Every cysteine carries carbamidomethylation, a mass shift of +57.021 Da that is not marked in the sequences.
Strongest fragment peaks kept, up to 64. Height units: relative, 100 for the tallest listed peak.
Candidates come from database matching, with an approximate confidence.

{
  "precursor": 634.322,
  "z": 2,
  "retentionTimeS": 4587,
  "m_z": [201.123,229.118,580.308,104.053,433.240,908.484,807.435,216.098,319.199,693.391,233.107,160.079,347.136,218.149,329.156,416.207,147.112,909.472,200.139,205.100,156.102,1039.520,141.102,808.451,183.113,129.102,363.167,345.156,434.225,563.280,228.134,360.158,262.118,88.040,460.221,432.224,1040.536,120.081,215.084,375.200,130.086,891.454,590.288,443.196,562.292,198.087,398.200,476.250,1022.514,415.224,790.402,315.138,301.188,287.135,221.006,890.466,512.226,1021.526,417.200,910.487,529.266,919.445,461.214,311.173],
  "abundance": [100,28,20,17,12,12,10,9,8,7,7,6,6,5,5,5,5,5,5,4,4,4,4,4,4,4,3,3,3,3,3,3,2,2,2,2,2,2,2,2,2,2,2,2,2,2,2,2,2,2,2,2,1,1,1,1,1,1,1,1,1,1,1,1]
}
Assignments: 147.112 = y1, 218.149 = y2, 319.199 = y3, 433.240 = y4, 580.308 = y5, 693.391 = y6, 807.435 = y7, 908.484 = y8, 1039.520 = y9, 229.118 = b2, 360.158 = b3, 129.102 = y1-H2O, 130.086 = y1-NH3, 200.139 = y2-H2O, 301.188 = y3-H2O, 562.292 = y5-H2O, 563.280 = y5-NH3, 790.402 = y7-NH3, 890.466 = y8-H2O, 891.454 = y8-NH3, 443.196 = b4-H2O, 88.040 = a1, 201.123 = a2, 198.087 = TN-H2O internal, 216.098 = TN internal, 228.134 = NI internal, 262.118 = FN internal, 287.135 = NTA internal, 345.156 = FNT-H2O internal, 347.136 = MTN internal, 363.167 = FNT internal, 375.200 = NIF internal, 460.221 = IMTN internal, 476.250 = TNIF internal, 104.053 = M immonium, 120.081 = F immonium
Putative IDs: {"DIMTNIFNTAK": "99%"}
Calculated mass: 1266.6278 Da
Backbone bonds with an ion: 9 of 10
Species: Streptococcus pneumoniae

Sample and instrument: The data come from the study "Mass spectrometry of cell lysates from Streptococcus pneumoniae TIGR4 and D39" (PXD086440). Species listed for the study: Streptococcus pneumoniae TIGR4 and Streptococcus pneumoniae D39. Sample conditions: strain: TIGR4; genotype: wild type; material: cell lysate; extract: size-exclusion fractions 4-5, >10 kDa, SDS-PAGE band. The protein sample was treated with trypsin for digestion. Data acquired on Q Exactive HF.